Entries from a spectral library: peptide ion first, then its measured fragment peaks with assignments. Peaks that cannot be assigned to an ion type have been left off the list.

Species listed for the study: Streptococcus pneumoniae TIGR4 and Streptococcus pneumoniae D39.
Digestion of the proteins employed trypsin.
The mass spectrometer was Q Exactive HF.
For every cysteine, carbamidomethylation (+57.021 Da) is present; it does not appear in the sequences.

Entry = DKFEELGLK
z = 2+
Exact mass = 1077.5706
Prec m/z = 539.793
mass	Rel. Int.	assignment
84.081	34.3	imm(K-NH3)
86.097	16.9	imm(L/I)
120.081	9.6	imm(F)
129.102	100.0	y1-H2O
147.113	28.3	y1
226.119	30.6	b2-H2O
227.106	6.6	b2-NH3
244.129	12.8	b2
249.123	2.6	internal-FE-CO
259.093	2.9	internal-EE
260.195	4.9	y2
277.118	8.1	internal-FE
317.218	20.3	y3
373.185	6.3	b3-H2O
391.197	7.5	b3
406.161	7.9	internal-FEE
430.300	16.7	y4
473.767	3.6	y8-NH3(2+)
482.281	5.7	y8(2+)
559.345	10.4	y5
670.382	3.4	y6-H2O
688.390	17.2	y6
835.460	25.6	y7
$$$$
Confidence: very high

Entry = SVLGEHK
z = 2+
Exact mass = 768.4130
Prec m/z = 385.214
mass	Rel. Int.	assignment
60.045	4.2	a1
72.081	22.1	imm(V)
84.081	13.3	imm(K-NH3)
86.097	20.6	imm(L/I)
110.071	18.6	imm(H)
129.102	16.7	y1-H2O
130.086	7.5	y1-NH3
147.113	10.4	y1
159.113	100.0	a2
187.108	16.5	b2
266.159	8.7	y2-H2O
284.171	15.2	y2
470.241	6.4	y4
583.321	8.4	y5
$$$$
Confidence: high